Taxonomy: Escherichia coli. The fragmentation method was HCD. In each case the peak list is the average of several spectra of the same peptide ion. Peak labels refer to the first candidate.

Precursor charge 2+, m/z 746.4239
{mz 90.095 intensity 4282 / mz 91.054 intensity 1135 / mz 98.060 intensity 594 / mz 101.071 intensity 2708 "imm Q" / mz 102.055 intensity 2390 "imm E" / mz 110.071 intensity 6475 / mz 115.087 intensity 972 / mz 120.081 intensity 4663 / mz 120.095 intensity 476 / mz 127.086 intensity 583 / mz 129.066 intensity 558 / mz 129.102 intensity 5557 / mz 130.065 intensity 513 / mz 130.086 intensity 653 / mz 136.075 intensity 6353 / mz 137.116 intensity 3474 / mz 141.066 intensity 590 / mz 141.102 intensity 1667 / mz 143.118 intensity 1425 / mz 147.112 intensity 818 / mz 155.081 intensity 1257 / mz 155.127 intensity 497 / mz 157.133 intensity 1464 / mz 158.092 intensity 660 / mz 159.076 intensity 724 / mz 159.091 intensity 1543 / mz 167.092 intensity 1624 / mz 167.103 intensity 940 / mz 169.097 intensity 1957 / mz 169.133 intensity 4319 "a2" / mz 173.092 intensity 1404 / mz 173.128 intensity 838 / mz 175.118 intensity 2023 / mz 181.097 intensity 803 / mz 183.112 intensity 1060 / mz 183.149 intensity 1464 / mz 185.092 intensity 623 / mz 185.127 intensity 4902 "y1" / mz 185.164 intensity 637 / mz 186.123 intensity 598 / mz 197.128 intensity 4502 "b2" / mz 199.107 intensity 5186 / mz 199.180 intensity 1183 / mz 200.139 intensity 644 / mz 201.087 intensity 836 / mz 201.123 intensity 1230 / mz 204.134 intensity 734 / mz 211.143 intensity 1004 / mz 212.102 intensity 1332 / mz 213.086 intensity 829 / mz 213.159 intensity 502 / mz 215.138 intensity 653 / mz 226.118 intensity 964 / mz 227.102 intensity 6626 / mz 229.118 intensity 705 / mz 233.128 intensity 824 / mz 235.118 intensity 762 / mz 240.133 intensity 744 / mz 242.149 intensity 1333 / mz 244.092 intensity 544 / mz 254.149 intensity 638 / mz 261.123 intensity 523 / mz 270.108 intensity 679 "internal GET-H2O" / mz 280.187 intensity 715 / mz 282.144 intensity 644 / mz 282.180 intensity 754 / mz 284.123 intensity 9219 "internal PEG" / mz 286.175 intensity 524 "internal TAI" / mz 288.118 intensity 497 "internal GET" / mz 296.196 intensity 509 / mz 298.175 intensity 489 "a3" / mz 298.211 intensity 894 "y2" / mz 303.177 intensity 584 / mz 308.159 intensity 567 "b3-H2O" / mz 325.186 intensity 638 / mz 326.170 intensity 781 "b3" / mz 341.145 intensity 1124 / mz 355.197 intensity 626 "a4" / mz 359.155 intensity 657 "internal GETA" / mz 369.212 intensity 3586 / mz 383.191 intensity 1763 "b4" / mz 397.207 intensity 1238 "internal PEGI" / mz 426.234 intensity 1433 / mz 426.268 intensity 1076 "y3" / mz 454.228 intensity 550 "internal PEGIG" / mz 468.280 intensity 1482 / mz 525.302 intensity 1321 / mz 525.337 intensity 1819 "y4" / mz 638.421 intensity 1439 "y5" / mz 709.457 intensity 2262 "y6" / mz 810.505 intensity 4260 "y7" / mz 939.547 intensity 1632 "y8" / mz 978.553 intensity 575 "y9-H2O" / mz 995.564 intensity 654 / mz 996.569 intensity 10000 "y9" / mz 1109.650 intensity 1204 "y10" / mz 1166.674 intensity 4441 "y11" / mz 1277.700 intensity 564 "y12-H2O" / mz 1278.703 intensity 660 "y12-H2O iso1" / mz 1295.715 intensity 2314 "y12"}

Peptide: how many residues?
The peptide has 14 residues.

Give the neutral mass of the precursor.
That works out to 1490.833 Da: (m/z − 1.00728) × 2.

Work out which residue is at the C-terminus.
Arginine (R)

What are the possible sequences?
VPEGIGETAIVQIR(+10.01) (confidence 0.99)

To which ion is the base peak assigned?
At m/z 996.569 the ion is y9, which denotes the last 9 residues (GETAIVQIR), charge 1+.

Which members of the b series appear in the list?
b2, b3 and b4.